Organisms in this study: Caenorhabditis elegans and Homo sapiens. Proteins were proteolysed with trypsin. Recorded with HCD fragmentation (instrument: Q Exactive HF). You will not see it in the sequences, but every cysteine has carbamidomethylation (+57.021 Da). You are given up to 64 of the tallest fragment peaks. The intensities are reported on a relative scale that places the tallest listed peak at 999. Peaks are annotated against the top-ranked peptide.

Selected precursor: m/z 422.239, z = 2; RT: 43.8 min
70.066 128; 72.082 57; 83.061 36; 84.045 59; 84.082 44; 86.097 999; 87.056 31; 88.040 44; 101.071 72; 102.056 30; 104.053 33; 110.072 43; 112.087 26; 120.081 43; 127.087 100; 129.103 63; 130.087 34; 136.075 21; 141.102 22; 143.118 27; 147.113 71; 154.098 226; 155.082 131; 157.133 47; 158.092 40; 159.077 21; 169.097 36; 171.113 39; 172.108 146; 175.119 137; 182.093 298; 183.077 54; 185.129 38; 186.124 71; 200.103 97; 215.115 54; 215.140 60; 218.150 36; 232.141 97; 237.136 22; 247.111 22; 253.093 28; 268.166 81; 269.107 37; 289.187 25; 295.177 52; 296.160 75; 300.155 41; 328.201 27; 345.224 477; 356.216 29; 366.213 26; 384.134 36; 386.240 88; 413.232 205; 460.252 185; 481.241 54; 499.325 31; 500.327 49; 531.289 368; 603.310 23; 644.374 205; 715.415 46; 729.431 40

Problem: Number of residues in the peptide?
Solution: 8 residues in total.

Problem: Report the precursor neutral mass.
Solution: 842.463 Da, obtained as 2 × (m/z − 1.00728).

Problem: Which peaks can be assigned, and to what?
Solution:
| m/z | ion |
|---|---|
| 86.097 | imm(L/I) |
| 345.224 | y3 |
| 531.289 | y5 |
| 182.093 | b2-H2O |
| 644.374 | y6 |
| 413.232 | parent-H2O^2 |
| 460.252 | y4 |
| 172.108 | a2 |
| 175.119 | y1 |
| 232.141 | y2 |
| 200.103 | b2 |
| 296.160 | b3-NH3 |
| 101.071 | a1 |
| 84.045 | imm(Q-NH3) |
| 183.077 | b2-NH3 |
| 481.241 | b5-H2O |
| 215.115 | y2-NH3 |
| 295.177 | b3-H2O |
| 157.133 | internal AI-CO |
| 715.415 | y7 |
| 88.040 | imm(D) |
| 300.155 | internal IAD |
| 158.092 | y1-NH3 |
| 171.113 | internal IG |
| 185.129 | internal AI |
| 143.118 | internal IG-CO |
| 328.201 | y3-NH3 |
| 366.213 | b4-H2O |
| 112.087 | imm(R-NH3) |

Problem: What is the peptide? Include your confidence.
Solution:
#1 QAIADIGR (0.99)